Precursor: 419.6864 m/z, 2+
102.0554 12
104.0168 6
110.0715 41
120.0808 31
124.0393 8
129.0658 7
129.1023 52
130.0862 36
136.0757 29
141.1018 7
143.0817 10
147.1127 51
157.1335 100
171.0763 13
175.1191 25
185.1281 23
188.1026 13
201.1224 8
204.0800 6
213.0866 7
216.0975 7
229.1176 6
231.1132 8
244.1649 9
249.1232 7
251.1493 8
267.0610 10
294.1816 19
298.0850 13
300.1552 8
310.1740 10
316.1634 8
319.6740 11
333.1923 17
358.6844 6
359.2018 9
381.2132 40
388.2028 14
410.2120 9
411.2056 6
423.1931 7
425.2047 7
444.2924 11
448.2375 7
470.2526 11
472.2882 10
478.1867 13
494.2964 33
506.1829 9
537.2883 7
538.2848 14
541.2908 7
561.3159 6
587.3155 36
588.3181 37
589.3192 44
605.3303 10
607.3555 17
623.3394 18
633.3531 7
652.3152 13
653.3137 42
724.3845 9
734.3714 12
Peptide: C(pyrocam)GPAHWK (prob. 70%)
Neutral mass: 837.358 Da
Fragment annotation:
imm H 110.0715
y1-H2O 129.1023
y1-NH3 130.0862
y1 147.1127
b3 298.0850
y2-NH3 316.1634
y5²⁺ 319.6740
y2 333.1923
y3 470.2526
a5 478.1867
b5 506.1829
y4 541.2908

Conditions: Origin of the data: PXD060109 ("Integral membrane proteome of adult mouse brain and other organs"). This one is from Mus musculus. Sample conditions: genotype: wild type; material: kidney; extract: integral membrane fraction (carbonate-extracted); time: adult. Peptides were generated by digestion with trypsin.